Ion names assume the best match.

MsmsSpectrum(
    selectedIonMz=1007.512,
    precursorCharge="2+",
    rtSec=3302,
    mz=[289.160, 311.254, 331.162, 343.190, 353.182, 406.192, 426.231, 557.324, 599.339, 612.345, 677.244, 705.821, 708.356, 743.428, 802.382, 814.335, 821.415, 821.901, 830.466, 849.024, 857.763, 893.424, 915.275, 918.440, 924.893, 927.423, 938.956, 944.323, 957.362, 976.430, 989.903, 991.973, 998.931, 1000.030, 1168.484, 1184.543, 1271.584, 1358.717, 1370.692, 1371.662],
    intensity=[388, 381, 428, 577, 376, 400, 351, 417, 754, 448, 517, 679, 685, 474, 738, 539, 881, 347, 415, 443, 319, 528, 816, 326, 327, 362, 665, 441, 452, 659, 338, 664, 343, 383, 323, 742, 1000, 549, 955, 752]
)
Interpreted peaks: y2 (289.160); y7 (814.335); y8 (927.423); y11 (1184.543); y12 (1271.584); y13 (1370.692); y16++ (821.415); b8 (743.428); b9 (830.466); int TASA (331.162)
Best hit: LSTASAIVSGTVLGTHDDNR
Match probability: 90%
PTMs: none | Molecular formula: C83H140N26O32 | Cleavages seen: 7 of 19 | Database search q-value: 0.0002 | Protein: Leucine aminopeptidase 3 (L484_002874, W9RX96)

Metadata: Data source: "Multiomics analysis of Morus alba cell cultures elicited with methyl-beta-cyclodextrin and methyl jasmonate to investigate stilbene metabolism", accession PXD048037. Species of origin: Morus alba. Proteolysis: trypsin. Fragment spectra were generated by CID and measured on 6550 iFunnel Q-TOF LC/MS.